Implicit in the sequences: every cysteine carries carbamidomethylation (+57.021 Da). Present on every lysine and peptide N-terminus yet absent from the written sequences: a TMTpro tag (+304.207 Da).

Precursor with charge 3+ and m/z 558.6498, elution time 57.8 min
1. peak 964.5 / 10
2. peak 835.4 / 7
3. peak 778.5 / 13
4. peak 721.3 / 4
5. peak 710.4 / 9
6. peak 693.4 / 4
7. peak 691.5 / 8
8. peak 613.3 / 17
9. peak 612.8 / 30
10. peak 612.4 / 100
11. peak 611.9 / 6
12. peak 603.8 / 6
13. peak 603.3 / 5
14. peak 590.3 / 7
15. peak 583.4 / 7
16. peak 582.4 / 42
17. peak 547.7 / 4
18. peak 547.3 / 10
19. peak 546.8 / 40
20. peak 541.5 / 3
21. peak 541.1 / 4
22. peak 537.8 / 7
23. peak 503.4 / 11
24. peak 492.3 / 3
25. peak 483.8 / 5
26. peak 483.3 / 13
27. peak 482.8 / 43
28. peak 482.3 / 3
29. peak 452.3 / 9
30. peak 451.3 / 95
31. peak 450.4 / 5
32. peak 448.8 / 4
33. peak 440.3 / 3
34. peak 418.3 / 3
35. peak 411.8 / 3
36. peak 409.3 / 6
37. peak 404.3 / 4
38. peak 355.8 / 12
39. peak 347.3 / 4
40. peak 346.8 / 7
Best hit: VVSTSGEQMK
How sure: very strong, 99%
Mods: only the fixed ones
Elemental formula: C59[13C]14H126N14[15N]4O23S
Mass error: -2.3 ppm
Matched intensity: 78%
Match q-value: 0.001
Protein's organism: Homo sapiens
Measured neutral mass: 1672.928 Da
Marked peaks:
ion	m/z
b9 2+	612.4
y1	451.3
b7 2+	482.8
y2	582.4
b8 2+	546.8
b5	778.5
y3 2+	355.8
b2	503.4
b7	964.5
y1 isotope	452.3
y3	710.4
b4	691.5
b3	590.3
b6	835.4
b8-H2O 2+	537.8
y2 isotope	583.4
b6-H2O 2+	409.3
b9-H2O 2+	603.3
b1	404.3
y5 2+	448.8
y3-NH3	693.4
b6 2+	418.3
y6 2+	492.3

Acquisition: Sample species: Homo sapiens. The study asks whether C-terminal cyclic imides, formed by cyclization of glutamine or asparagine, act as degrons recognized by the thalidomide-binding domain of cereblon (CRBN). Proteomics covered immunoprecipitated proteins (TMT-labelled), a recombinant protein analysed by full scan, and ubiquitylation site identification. Digestion of the proteins employed trypsin. How were the ions fragmented? By CID. Fragment m/z values are accurate only to about 0.5.